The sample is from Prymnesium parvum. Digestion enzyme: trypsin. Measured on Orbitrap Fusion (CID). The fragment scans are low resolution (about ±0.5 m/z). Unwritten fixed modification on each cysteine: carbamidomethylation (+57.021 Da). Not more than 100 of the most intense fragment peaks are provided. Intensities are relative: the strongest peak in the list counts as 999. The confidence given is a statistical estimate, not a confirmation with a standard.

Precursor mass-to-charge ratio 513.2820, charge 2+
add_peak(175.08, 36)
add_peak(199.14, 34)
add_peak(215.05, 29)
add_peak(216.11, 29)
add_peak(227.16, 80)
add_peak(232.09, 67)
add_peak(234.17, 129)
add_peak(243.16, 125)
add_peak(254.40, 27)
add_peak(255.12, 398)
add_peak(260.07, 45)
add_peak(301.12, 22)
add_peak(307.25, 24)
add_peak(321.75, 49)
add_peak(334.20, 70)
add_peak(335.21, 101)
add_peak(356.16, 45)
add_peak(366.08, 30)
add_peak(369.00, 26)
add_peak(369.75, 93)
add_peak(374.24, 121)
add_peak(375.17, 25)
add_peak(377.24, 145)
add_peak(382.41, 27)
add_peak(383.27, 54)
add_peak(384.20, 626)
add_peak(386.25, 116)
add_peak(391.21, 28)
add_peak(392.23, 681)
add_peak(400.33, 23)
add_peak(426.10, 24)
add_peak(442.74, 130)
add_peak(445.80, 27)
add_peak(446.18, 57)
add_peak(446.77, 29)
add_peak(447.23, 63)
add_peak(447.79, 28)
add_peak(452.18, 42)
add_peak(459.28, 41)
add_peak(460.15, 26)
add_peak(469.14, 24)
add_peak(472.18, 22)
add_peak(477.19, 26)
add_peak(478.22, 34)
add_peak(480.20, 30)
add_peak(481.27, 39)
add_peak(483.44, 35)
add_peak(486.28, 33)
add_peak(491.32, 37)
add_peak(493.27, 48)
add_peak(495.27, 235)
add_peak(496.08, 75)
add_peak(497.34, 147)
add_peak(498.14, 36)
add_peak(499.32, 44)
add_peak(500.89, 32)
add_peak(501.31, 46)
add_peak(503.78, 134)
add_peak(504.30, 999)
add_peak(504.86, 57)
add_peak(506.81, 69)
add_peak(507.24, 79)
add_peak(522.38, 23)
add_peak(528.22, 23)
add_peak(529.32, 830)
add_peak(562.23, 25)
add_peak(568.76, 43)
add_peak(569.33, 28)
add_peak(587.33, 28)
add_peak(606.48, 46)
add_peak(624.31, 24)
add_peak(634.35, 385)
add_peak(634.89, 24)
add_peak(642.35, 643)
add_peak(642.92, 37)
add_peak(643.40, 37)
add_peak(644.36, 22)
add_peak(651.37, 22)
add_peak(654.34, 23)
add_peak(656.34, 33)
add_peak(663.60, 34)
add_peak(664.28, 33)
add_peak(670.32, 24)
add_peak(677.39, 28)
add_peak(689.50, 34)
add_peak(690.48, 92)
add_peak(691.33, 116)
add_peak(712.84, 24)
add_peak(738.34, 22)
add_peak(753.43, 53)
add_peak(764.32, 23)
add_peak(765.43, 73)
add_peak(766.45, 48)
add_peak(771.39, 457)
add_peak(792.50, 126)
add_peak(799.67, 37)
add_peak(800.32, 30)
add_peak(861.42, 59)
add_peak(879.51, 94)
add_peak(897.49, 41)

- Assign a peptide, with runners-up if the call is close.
  [+27.9949]-LLEIHGTSK
How sure: 0.90

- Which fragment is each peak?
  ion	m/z
y(2)	234.17
y(3)	335.21
y(4)	392.23
y(5)	529.32
y(6)	642.35
y(7)	771.39
y(7) 2+	386.25
y(8) 2+	442.74
b(2)	255.12
b(3)	384.20
b(4)	497.34
b(5)	634.35
b(6)	691.33
b(7)	792.50
b(8)	879.51
y(2)-H2O	216.11
y(4)-H2O	374.24
y(7)-H2O	753.43
y(7)-H2O 2+	377.24
b(8)-H2O	861.42
a(2)	227.16
precursor-H2O 2+	504.30

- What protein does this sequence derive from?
  Small ribosomal subunit protein eS1 (AB1Y20_008454, A0AB34IT31), residues 228 to 236; it is shared, with other genes numbering 1.

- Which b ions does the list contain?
  b2, b3, b4, b5, b6, b7 and b8.

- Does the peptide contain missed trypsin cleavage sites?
  Count: 0.